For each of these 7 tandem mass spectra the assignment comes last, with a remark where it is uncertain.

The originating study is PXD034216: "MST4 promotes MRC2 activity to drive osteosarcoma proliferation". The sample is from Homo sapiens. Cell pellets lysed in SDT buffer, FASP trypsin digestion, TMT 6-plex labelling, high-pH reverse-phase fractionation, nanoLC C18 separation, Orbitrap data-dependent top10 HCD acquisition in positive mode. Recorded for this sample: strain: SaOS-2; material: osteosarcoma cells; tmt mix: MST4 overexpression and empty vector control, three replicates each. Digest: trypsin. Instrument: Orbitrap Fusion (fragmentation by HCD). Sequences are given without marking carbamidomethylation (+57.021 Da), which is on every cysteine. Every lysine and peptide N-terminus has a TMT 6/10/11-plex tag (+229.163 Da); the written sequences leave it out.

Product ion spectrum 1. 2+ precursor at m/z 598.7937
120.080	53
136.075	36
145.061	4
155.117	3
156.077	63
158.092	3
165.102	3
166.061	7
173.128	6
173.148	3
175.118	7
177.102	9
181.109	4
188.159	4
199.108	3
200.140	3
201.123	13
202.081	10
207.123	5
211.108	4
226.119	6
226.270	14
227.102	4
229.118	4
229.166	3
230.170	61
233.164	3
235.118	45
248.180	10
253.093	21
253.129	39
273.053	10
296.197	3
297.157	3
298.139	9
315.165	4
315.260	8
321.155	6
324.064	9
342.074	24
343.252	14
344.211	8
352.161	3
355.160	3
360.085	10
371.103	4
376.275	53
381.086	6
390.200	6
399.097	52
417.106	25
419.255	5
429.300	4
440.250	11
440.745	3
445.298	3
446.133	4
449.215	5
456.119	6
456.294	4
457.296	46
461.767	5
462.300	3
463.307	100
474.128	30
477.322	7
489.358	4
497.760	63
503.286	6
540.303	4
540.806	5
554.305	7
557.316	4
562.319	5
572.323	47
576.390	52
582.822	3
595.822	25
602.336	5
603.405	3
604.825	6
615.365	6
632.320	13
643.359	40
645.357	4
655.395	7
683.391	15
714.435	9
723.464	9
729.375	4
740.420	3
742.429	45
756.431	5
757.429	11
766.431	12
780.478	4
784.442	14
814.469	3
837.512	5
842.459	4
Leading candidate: unidentified
Precursor neutral mass: 1195.573 Da

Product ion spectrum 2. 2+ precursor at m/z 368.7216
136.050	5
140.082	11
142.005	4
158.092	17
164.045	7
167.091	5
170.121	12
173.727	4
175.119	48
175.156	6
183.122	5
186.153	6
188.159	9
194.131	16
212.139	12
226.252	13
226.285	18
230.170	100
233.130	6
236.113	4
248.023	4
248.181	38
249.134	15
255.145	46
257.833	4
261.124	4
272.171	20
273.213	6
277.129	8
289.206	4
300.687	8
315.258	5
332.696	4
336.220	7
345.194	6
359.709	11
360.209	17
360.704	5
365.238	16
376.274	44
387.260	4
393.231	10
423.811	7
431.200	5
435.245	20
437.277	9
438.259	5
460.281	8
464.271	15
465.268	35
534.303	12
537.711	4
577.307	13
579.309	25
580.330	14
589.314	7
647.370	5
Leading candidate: none found
Precursor neutral mass: 735.429 Da

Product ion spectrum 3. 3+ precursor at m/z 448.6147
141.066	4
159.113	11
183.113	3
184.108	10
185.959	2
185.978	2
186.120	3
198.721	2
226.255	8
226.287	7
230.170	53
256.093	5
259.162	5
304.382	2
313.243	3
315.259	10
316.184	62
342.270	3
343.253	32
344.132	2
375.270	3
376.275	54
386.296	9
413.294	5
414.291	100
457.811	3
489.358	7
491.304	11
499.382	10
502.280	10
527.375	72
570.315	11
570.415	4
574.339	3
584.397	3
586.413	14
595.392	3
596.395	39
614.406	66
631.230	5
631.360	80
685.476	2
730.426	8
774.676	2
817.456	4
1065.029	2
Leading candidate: unidentified
Precursor neutral mass: 1342.822 Da

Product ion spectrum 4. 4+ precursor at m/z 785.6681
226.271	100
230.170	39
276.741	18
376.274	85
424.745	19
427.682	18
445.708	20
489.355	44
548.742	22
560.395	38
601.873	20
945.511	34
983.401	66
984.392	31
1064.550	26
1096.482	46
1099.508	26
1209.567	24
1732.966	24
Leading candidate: no peptide assigned
Precursor neutral mass: 3138.643 Da

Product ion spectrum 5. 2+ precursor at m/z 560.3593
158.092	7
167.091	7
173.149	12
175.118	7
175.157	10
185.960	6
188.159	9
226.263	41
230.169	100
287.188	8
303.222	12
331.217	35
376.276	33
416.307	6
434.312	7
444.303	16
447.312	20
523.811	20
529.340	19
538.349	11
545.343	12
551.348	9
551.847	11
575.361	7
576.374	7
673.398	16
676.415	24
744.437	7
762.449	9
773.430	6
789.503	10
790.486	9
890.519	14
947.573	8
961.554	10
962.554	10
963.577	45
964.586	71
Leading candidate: unidentified
Precursor neutral mass: 1118.704 Da

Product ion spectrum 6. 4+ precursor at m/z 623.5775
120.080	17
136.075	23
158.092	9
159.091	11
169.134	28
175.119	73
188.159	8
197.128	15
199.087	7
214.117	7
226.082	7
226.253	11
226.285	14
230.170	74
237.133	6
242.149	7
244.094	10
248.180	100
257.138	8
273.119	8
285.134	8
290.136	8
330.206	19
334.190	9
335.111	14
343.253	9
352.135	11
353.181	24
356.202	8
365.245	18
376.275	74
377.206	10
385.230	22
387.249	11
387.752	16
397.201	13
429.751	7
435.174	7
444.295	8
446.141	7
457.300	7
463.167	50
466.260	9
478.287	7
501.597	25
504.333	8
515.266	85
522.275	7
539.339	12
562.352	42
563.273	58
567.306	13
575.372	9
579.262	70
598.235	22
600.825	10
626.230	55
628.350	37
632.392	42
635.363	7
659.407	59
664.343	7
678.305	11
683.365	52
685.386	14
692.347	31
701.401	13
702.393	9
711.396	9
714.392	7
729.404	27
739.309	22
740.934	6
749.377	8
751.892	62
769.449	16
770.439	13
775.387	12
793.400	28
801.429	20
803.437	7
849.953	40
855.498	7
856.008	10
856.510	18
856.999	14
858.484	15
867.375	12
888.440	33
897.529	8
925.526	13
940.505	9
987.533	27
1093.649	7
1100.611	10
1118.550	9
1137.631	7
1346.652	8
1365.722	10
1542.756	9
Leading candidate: unassigned
Precursor neutral mass: 2490.281 Da

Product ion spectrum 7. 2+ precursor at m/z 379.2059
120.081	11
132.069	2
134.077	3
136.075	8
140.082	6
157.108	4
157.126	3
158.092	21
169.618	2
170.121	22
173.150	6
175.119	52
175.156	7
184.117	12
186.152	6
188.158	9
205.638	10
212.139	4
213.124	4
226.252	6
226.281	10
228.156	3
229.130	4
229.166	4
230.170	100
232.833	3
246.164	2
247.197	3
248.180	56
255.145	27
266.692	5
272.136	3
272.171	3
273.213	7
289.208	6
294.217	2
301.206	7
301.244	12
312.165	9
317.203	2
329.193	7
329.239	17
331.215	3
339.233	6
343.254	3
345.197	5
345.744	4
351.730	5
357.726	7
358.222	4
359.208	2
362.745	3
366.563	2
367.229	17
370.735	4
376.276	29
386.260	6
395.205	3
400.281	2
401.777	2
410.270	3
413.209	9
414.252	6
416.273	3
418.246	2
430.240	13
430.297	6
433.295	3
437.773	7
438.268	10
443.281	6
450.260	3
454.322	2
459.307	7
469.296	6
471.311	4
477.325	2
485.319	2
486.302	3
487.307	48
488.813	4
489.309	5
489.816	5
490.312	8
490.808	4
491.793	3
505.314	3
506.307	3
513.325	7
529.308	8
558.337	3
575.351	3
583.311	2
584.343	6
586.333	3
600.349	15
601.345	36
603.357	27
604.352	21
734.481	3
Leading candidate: none found
Precursor neutral mass: 756.397 Da